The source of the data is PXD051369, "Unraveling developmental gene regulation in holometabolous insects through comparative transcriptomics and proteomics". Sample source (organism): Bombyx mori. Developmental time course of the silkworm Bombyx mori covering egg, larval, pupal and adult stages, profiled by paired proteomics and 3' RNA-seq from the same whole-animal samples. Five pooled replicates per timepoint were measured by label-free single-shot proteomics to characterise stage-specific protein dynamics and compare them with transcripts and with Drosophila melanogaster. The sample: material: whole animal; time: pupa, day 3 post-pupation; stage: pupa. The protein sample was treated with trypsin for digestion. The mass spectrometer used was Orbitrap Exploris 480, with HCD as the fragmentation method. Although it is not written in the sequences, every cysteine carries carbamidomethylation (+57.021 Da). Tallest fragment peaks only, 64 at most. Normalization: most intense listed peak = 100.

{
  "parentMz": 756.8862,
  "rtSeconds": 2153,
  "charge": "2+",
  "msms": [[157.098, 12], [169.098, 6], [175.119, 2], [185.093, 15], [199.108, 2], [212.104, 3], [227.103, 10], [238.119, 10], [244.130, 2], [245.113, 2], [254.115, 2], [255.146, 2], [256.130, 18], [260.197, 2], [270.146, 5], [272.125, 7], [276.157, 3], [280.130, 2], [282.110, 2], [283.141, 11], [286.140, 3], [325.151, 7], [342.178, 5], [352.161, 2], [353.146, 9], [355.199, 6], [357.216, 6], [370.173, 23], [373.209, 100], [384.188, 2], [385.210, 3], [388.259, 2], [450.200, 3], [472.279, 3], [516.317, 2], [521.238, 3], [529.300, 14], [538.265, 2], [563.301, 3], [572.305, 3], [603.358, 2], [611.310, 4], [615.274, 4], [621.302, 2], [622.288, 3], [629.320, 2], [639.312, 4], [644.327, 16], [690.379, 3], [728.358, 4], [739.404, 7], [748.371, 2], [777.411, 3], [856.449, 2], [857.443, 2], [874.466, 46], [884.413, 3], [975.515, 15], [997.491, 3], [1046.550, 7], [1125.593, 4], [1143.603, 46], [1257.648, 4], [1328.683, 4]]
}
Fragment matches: {"157.098": "a2", "169.098": "internal-PA", "185.093": "b2", "199.108": "internal-TP", "212.104": "internal-NP", "238.119": "b3-H2O", "254.115": "internal-PSS-H2O", "256.130": "b3", "260.197": "y2", "270.146": "internal-PAT", "272.125": "internal-PSS", "283.141": "internal-PAN", "286.140": "internal-TPS", "342.178": "a4", "352.161": "b4-H2O", "353.146": "b4-NH3", "370.173": "b4", "384.188": "internal-NPAT", "388.259": "y3", "450.200": "b5-NH3", "516.317": "y4", "521.238": "b6-NH3", "538.265": "b6", "563.301": "y11-H2O++", "572.305": "y11++", "615.274": "internal-PSSSQQ", "621.302": "b7-H2O", "622.288": "b7-NH3", "639.312": "b7", "690.379": "y6", "748.371": "prec-NH3++", "777.411": "y7", "856.449": "y8-H2O", "857.443": "y8-NH3", "874.466": "y8", "975.515": "y9", "1046.550": "y10", "1125.593": "y11-H2O", "1143.603": "y11", "1257.648": "y12", "1328.683": "y13"}
Best hit: SPANPATPSSSQQIK
Confidence: 99%
Calculated mass: 1511.7580 Da | Precursor mass error: -0.1 ppm | Bond coverage: 11 of 14 | Order taken from the database: S1-P2, I14-K15